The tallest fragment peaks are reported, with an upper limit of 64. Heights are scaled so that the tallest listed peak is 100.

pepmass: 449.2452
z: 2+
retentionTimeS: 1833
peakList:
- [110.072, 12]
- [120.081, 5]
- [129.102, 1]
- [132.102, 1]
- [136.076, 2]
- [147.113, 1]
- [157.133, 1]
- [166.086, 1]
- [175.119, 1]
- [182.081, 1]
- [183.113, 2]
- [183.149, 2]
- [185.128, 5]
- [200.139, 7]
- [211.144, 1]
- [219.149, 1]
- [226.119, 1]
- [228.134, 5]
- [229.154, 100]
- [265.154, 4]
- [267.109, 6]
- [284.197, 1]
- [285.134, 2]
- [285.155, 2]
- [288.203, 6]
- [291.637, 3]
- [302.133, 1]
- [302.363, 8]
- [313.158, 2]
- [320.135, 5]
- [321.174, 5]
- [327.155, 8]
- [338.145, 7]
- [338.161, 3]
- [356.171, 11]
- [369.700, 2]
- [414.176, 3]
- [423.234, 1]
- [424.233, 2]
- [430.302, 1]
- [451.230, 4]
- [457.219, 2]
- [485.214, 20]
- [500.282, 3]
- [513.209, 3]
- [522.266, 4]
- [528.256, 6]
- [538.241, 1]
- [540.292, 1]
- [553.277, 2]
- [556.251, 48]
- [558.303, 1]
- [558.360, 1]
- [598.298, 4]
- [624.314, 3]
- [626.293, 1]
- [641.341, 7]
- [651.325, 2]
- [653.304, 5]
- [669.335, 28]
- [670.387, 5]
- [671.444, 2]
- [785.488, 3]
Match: AFHEALPL
Conf.: confident
Alternatives: none in contention
Chemical formula: C43H64N10O11; Calculated mass: 896.4756 Da; Bonds covered: 5 of 7; Protein: Signal recognition particle protein (ffh, A0AAP3HFS4); Protein positions: 235-242; Organism: Legionella pneumophila; Observed mass: 896.476 Da; Residues whose order the peaks leave open: A1-H3
Assigned peaks: 229.154 (y_2+), 556.251 (b_5+), 669.335 (b_6+), 485.214 (b_4+), 110.072 (imm(H)), 356.171 (b_3+), 641.341 (a_6+), 338.145 (int(HEA)), 528.256 (a_5+), 267.109 (int(HE)), 185.128 (int(AL)), 120.081 (imm(F)), 320.135 (int(HEA-H2O)), 451.230 (int(HEAL)), 338.161 (b_3-H2O+), 414.176 (int(FHE)), 285.134 (int(FH)), 651.325 (b_6-H2O+), 457.219 (a_4+), 538.241 (b_5-H2O+), 132.102 (y_1+), 157.133 (int(AL-CO)), 211.144 (y_2-H2O+)

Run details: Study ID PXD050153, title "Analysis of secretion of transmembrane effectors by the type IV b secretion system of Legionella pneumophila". Sample source (organism): Legionella pneumophila. Cleaved with trypsin. Acquired on Q Exactive with HCD.